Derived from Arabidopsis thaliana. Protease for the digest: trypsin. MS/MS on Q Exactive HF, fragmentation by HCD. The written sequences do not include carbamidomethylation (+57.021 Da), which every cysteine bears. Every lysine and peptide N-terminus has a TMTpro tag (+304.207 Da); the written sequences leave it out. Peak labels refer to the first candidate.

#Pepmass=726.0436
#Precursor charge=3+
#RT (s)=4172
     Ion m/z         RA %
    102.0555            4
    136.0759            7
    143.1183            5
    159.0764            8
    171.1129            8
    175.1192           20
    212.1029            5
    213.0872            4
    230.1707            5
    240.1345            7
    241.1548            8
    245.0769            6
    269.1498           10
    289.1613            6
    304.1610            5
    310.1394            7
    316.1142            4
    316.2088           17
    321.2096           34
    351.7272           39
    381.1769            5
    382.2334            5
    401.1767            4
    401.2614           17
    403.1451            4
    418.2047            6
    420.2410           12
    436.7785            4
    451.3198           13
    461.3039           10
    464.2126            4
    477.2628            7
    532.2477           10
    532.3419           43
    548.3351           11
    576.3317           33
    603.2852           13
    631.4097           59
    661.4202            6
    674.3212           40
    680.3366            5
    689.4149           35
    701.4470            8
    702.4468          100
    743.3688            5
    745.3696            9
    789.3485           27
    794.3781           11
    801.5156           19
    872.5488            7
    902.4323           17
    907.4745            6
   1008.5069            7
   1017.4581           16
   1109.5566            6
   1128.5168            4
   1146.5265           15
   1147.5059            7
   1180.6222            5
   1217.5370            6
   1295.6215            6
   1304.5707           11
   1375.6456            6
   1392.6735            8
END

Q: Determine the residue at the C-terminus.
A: Arginine (R)

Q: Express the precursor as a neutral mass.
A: 2175.109 Da, found by subtracting 1.00728 from the m/z and multiplying the difference by 3.

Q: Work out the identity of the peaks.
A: y1 +R at 175.12, y2 +E at 304.16, y3 +N at 418.20, y4 +N at 532.25, y5 +A at 603.29, y6 +A at 674.32, y7 +D at 789.35, y8 +I at 902.43, y9 +D at 1017.46, y11 +AE at 1217.54, y12 +S at 1304.57, b2 +GV at 461.30, b3 +A at 532.34, b4 +V at 631.41, b5 +A at 702.45, b6 +V at 801.52, b7 +A at 872.55, y3-NH3 at 401.18, internal VA-CO at 143.12, internal AS at 159.08, internal VA at 171.11, internal ED at 245.08, internal AED at 316.11, internal SAED at 403.15, Imm-E at 102.06

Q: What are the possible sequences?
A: GVAVAVASAEDIDAANNER
Estimated probability: 0.99